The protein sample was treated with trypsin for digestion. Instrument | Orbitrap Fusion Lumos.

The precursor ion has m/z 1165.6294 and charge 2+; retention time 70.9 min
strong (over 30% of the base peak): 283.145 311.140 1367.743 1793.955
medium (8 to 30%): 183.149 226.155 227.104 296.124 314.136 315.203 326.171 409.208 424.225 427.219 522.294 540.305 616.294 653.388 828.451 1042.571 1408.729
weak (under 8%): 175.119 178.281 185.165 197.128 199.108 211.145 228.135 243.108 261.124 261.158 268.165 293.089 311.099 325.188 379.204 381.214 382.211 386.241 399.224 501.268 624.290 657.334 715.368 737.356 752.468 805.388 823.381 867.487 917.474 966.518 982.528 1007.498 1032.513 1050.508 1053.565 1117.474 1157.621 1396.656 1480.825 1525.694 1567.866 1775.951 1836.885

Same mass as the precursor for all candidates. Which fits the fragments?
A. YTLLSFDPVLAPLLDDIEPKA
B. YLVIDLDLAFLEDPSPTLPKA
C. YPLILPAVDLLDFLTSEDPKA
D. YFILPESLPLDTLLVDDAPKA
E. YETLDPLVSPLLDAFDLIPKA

D, peptide YFILPESLPLDTLLVDDAPKA. Ion matches (b and y): 1 for A, 1 for B, 3 for C, 13 for D and 1 for E.

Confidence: secure, 99%
Annotation: 183.149 is int. LP-CO, 199.108 is int. PE-CO, 211.145 is int. LP, 226.155 is int. PK, 227.104 is int. PE, 261.158 is int. FI, 283.145 is a2, 296.124 is int. PES-H2O, 311.140 is b2, 314.136 is int. PES, 315.203 is y3, 326.171 is int. PLD, 386.241 is y4, 424.225 is b3, 427.219 is int. LPES, 501.268 is y5, 540.305 is int. PLDTL, 616.294 is y6, 653.388 is int. PLDTLL, 715.368 is y7, 828.451 is y8, 1042.571 is y10, 1367.743 is y13, 1480.825 is y14, 1567.866 is y15, 1775.951 is y17-H2O, 1793.955 is y17